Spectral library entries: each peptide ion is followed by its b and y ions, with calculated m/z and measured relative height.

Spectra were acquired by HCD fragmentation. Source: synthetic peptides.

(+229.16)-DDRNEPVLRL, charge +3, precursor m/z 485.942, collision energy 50
840.4938  7% y_7
597.4083  48% y_5
556.3146  13% y_9^2
528.2696  22% b_7^2
500.3555  29% y_4
478.7354  88% b_6^2
460.2241  79% b_2
430.2090  89% b_5^2
401.2871  16% y_3
365.6877  40% b_4^2
345.1971  100% b_1
308.6662  53% b_3^2
288.2030  54% y_2
132.1019  10% y_1

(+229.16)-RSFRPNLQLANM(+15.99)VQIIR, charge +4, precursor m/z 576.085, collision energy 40
889.4924  5% y_7
837.4590  8% b_12^2
776.4729  8% b_4
775.4495  11% y_6
763.9413  100% b_11^2
706.9198  56% b_10^2
671.4012  40% b_9^2
628.4141  46% y_5
620.3718  5% b_3
614.8593  64% b_8^2
610.3453  10% y_15^3
561.3225  9% y_14^3
558.6418  3% b_12^3
550.8300  14% b_7^2
529.3456  92% y_4
509.6299  22% b_11^3
494.2879  12% b_6^2
471.6156  14% b_10^3
447.9366  17% b_9^3
437.2664  2% b_5^2
410.2419  52% b_8^3
401.2871  40% y_3
388.7401  5% b_4^2
367.5557  3% b_7^3
288.2030  25% y_2
193.6393  1% b_1^2
175.1190  78% y_1

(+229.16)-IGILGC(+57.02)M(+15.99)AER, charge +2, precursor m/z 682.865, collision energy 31
1190.6111  43% b_9
1061.5685  4% b_8
1022.4758  64% y_9
990.5314  6% b_7
852.3702  18% y_7
843.4960  25% b_6
739.2862  17% y_6
626.4438  52% b_4
513.3598  51% b_3
400.2757  32% b_2
343.2543  100% b_1
304.1616  3% y_2
175.1190  87% y_1

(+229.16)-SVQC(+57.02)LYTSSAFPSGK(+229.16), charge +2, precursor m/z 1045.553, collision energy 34
1674.8358  1% y_13
1546.7773  2% y_12
1473.7245  7% b_11
1386.7467  3% y_11
1326.6561  8% b_10
1273.6626  8% y_10
1255.6190  5% b_9
1168.5870  4% b_8
1110.5992  13% y_9
1081.5549  10% b_7
1009.5516  13% y_8
980.5073  19% b_6
922.5195  9% y_7
835.4875  9% y_6
817.4440  25% b_5
764.4504  23% y_5
704.3599  24% b_4
617.3820  100% y_4
544.3292  21% b_3
520.3292  4% y_3
433.2972  17% y_2
416.2707  21% b_2
376.2757  12% y_1
317.2022  20% b_1